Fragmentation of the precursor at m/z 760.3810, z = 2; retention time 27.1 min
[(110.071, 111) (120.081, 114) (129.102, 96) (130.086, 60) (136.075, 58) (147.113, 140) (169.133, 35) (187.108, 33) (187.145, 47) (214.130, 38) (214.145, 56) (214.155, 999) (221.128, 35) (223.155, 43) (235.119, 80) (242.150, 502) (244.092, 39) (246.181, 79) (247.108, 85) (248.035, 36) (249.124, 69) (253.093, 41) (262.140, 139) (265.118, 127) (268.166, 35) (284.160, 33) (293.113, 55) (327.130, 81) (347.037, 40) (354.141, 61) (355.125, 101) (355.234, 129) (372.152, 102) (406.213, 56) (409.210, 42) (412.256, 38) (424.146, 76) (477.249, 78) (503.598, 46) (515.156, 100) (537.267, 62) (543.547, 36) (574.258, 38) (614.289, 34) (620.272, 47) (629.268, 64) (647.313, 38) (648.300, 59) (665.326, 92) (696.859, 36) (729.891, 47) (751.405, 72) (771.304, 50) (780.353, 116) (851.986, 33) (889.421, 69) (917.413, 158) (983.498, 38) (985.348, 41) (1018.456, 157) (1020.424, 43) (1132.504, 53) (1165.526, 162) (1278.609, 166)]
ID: [+57.0215]-ALLFTHDQFQDK
P(correct): 70%
Neutral mass: 1518.747 Da
Marked peaks:
[(110.071, 111) [imm H] (120.081, 114) [imm F] (129.102, 96) [y1-H2O] (130.086, 60) [y1-NH3] (136.075, 58) [?] (147.113, 140) [y1] (169.133, 35) [?] (187.108, 33) [?] (187.145, 47) [?] (214.130, 38) [?] (214.145, 56) [?] (214.155, 999) [a2] (221.128, 35) [int FT-CO] (223.155, 43) [?] (235.119, 80) [?] (242.150, 502) [b2] (244.092, 39) [int DQ] (246.181, 79) [?] (247.108, 85) [?] (248.035, 36) [?] (249.124, 69) [int FT] (253.093, 41) [int HD] (262.140, 139) [y2] (265.118, 127) [?] (268.166, 35) [?] (284.160, 33) [?] (293.113, 55) [?] (327.130, 81) [?] (347.037, 40) [?] (354.141, 61) [int THD] (355.125, 101) [?] (355.234, 129) [b3] (372.152, 102) [?] (406.213, 56) [?] (409.210, 42) [?] (412.256, 38) [?] (424.146, 76) [?] (477.249, 78) [?] (503.598, 46) [?] (515.156, 100) [?] (537.267, 62) [y4] (543.547, 36) [?] (574.258, 38) [y9-H2O++] (614.289, 34) [?] (620.272, 47) [?] (629.268, 64) [?] (647.313, 38) [y5-H2O] (648.300, 59) [y5-NH3] (665.326, 92) [y5] (696.859, 36) [?] (729.891, 47) [?] (751.405, 72) [?] (771.304, 50) [?] (780.353, 116) [y6] (851.986, 33) [?] (889.421, 69) [?] (917.413, 158) [y7] (983.498, 38) [b8] (985.348, 41) [?] (1018.456, 157) [y8] (1020.424, 43) [?] (1132.504, 53) [?] (1165.526, 162) [y9] (1278.609, 166) [y10]]

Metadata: Proteolytic enzyme: trypsin. Instrument: Q Exactive.